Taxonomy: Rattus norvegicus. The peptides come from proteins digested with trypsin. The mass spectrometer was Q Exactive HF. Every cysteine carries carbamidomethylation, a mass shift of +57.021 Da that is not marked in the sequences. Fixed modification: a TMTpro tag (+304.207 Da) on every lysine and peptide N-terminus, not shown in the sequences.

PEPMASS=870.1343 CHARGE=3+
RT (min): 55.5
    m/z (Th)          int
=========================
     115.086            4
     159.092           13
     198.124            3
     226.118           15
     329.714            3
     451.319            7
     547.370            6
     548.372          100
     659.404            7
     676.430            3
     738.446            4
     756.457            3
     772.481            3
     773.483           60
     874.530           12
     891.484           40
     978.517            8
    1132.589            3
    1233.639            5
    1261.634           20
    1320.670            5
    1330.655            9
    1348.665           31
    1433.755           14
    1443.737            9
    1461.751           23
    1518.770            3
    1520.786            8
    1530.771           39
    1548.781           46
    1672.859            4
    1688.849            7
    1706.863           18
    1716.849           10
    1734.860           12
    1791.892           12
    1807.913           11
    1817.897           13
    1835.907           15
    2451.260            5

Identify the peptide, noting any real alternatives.
RSEVDSPGESLSWTPQPK
Conf.: 0.99

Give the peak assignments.
m/z 451.32: y1
m/z 548.37: y2
m/z 676.43: y3
m/z 773.48: y4
m/z 874.53: y5
m/z 891.48: b5
m/z 978.52: b6
m/z 1132.59: b8
m/z 1261.63: b9
m/z 1348.67: b10
m/z 1461.75: b11
m/z 1548.78: b12
m/z 1734.86: b13
m/z 1835.91: b14
m/z 659.40: y3-NH3
m/z 756.46: y4-NH3
m/z 1330.66: b10-H2O
m/z 1443.74: b11-H2O
m/z 1530.77: b12-H2O
m/z 1716.85: b13-H2O
m/z 1817.90: b14-H2O
m/z 1233.64: a9
m/z 1320.67: a10
m/z 1433.76: a11
m/z 1520.79: a12
m/z 1706.86: a13
m/z 1807.91: a14
m/z 198.12: internal-PQ-CO
m/z 226.12: internal-PQ
m/z 159.09: imm(W)

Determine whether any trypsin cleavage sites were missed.
1 found, after R1.